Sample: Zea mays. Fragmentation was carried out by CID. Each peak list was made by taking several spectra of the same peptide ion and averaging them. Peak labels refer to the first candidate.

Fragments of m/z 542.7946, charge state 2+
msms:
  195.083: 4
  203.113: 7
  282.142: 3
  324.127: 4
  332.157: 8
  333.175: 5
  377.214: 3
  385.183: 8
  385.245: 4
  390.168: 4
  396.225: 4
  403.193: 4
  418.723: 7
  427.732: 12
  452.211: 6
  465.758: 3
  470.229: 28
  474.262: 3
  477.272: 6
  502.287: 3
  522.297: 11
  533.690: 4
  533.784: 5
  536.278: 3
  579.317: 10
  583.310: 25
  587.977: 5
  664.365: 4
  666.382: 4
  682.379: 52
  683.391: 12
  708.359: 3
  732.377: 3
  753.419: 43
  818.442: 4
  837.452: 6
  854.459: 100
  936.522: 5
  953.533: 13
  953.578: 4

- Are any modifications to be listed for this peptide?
  The answer is no.

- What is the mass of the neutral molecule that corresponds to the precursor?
  The calculation (m/z − 1.00728) × 2 returns 1083.575 Da.

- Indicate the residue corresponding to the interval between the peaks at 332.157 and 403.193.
  Between the peaks lies a gap of 71.036, matching alanine (A), for which the residue mass is 71.037.

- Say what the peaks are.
  - HG internal, 195.083
- a2, 203.113
- HGE internal, 324.127
- b3, 332.157
- y3, 333.175
- y7(2+), 377.214
- b4-H2O, 385.183
- TAVI internal, 385.245
- b4, 403.193
- y8-H2O(2+), 418.723
- y8(2+), 427.732
- y4-H2O, 452.211
- y4, 470.229
- y9(2+), 477.272
- parent-H2O(2+), 533.784
- y5, 583.310
- y6-H2O, 664.365
- y6, 682.379
- y6+i, 683.391
- y7, 753.419
- y8-NH3, 837.452
- y8, 854.459
- y9-NH3, 936.522
- y9, 953.533

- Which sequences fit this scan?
  MVTAVIHGEK, 0.99

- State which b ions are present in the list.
  b3 and b4.

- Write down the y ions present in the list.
  y3, y4, y5, y6, y7, y8 and y9.